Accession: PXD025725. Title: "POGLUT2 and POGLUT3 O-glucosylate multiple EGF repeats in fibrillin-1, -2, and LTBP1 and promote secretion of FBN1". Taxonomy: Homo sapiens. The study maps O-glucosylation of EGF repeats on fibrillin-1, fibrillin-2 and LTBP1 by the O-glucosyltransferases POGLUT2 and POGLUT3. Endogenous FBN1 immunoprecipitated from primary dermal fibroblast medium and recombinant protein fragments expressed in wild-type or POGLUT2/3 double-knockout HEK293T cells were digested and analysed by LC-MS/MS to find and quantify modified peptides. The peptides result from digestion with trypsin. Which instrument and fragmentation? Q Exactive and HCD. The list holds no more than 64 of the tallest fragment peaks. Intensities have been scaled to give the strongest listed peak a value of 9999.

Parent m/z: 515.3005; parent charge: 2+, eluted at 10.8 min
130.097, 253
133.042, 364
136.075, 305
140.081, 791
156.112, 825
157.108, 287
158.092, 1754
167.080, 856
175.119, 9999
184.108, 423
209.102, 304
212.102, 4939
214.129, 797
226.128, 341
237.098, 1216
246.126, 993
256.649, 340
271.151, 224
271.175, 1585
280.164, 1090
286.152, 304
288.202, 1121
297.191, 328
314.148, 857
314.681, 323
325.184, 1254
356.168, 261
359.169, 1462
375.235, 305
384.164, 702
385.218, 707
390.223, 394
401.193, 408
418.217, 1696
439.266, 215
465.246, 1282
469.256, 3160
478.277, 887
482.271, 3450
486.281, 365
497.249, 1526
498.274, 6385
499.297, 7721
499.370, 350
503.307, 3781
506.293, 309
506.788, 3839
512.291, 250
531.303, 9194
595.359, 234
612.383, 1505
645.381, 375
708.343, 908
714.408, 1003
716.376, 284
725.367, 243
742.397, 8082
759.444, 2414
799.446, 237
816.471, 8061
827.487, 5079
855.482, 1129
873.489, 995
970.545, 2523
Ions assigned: {"157.108": "y1-18", "158.092": "y1-17", "175.119": "y1", "184.108": "internal PN-28", "212.102": "internal PN", "214.129": "b1", "271.151": "b2", "271.175": "y2-17", "288.202": "y2", "314.681": "b5(2+)", "325.184": "internal IPN", "385.218": "y3-17", "390.223": "a3", "401.193": "b3-17", "418.217": "b3", "482.271": "y4-17", "499.297": "y4", "503.307": "a4", "506.293": "parent-18(2+)", "506.788": "parent-17(2+)", "531.303": "b4", "595.359": "y5-17", "612.383": "y5", "714.408": "a6", "725.367": "b6-17", "742.397": "b6", "759.444": "y6", "799.446": "y7-17", "816.471": "y7", "827.487": "a7", "855.482": "b7"}
Proposed sequence: (cam)-RGFIPNIR
Reliability: 0.90
Formula: C46H76N16O11
Calculated monoisotopic mass: 1028.5879 Da
Precursor mass error: -1.5 ppm
Matched intensity: 72%